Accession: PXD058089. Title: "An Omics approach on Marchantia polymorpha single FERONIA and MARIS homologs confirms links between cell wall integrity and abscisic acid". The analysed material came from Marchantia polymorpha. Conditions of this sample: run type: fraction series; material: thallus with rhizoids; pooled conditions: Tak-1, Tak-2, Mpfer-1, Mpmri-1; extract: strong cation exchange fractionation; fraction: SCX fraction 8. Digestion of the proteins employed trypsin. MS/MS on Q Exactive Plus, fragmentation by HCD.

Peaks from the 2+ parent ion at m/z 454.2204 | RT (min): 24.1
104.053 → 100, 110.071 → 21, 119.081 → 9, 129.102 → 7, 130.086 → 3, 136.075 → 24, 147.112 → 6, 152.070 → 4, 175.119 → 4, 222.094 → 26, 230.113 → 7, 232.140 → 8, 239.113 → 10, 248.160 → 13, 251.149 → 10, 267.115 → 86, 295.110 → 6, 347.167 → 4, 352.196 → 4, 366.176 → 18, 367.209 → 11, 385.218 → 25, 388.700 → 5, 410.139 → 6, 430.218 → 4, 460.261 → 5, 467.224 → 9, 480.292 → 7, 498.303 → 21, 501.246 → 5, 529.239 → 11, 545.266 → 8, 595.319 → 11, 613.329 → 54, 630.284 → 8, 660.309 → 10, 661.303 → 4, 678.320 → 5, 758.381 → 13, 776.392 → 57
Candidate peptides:
#1 MYDIHTK (99%)
Modifications: none
Elemental formula: C40H62N10O12S
Share of listed intensity explained: 83%
Bond coverage: 6 of 6
Protein match: Large ribosomal subunit protein uL23 N-terminal domain-containing protein (AXG93_773s1900, A0A176WA95)
Observed mass: 906.426 Da
Residues whose order the peaks leave open: none
Explained peaks: 147.112 [y(1)], 248.160 [y(2)], 385.218 [y(3)], 498.303 [y(4)], 613.329 [y(5)], 776.392 [y(6)], 388.700 [y(6)^2], 295.110 [b(2)], 410.139 [b(3)], 129.102 [y(1)-H2O], 130.086 [y(1)-NH3], 367.209 [y(3)-H2O], 480.292 [y(4)-H2O], 595.319 [y(5)-H2O], 758.381 [y(6)-H2O], 267.115 [a(2)], 239.113 [HT internal], 251.149 [IH internal], 352.196 [IHT internal], 366.176 [DIH internal], 467.224 [DIHT internal], 529.239 [YDIH internal], 104.053 [imm. M], 110.071 [imm. H], 136.075 [imm. Y]